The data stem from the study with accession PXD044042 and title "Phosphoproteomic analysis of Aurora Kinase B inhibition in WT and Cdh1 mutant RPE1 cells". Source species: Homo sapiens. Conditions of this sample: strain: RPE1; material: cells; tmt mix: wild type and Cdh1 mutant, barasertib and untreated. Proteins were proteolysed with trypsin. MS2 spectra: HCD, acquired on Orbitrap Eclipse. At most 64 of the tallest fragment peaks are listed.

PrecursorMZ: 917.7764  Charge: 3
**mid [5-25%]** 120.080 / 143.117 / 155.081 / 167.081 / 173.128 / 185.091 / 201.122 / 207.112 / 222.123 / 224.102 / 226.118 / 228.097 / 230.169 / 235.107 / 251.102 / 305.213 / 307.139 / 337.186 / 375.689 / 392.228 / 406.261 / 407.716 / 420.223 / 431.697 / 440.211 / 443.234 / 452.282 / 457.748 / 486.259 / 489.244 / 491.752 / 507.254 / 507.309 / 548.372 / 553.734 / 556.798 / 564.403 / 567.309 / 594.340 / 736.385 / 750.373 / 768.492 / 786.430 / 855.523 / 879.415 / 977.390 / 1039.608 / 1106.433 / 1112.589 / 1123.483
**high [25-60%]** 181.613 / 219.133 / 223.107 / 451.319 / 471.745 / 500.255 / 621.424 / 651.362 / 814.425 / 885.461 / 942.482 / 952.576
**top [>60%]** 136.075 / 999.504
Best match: (tmtpro)-FDS(ph)NEEDSASVFSPSFGLK(tmtpro) - 99%
Modifications: a TMTpro tag on the N-terminus, phosphorylation on S3 and a TMTpro tag on K19
Molecular formula: C107[13C]14H182N23[15N]4O43P
Calculated mass: 2750.2974 Da
Bonds covered: 11 of 18
From protein: DNA topoisomerase 2-beta (TOP2B, Q02880)
Taxon: Homo sapiens
Observed mass: 2750.307 Da
Order not fixed by the main ion series: S3-E5, D7-F12
Ion assignments:
m/z 451.32: y1
m/z 564.40: y2
m/z 621.42: y3
m/z 768.49: y4
m/z 855.52: y5
m/z 952.58: y6
m/z 1039.61: y7
m/z 452.28: b1
m/z 567.31: b2
m/z 977.39: b5
m/z 1106.43: b6
m/z 750.37: b4-H3PO4
m/z 879.42: b5-H3PO4
m/z 1123.48: b7-H3PO4
m/z 120.08: imm. F
m/z 305.21: intact tag